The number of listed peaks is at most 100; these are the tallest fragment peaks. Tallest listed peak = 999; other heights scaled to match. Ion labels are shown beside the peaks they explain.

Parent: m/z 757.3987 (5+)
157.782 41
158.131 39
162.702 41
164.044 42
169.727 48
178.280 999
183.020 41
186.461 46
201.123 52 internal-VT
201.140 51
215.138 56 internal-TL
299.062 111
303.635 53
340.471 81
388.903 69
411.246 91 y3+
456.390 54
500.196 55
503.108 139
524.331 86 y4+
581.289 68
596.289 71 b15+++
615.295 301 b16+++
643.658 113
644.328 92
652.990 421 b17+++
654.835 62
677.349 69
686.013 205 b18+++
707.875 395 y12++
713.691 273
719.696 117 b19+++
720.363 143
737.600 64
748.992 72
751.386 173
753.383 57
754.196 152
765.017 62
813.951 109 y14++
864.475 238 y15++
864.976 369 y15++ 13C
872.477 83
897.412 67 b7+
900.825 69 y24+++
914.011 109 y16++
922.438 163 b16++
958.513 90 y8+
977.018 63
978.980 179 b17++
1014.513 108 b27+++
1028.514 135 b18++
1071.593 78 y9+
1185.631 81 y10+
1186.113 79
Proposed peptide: DRVYFSEVSPRPHDTGLVTLVTQNLSEFALHVR
Match confidence: 0.90
Next best: none close
Modified residues: none | Molecular formula: C169H264N48O51 | Calculated monoisotopic mass: 3781.9540 Da | Precursor error: +0.8 ppm | Backbone bonds with an ion: 14 of 32 | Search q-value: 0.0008 | Source protein: Formate-dependent phosphoribosylglycinamide formyltransferase (purT, P39771) | Species: Bacillus subtilis | Observed mass: 3781.957 Da | Stretches of unproven order: D1-E7, V8-S9, P10-T15, L20-V21, T22-Q23, S26-E27, F28-A29, H31-R33

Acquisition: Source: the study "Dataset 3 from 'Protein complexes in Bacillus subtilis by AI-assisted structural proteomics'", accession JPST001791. Taxon: Bacillus subtilis subsp. subtilis str. 168. Sample conditions: strain: 168; material: cells, soluble proteome; treatment: in-cell crosslinking with DSSO; extract: crosslinked peptides enriched by cation exchange and size exclusion chromatography. The protein sample was treated with trypsin for digestion. Note that the instrument was Orbitrap Fusion Lumos.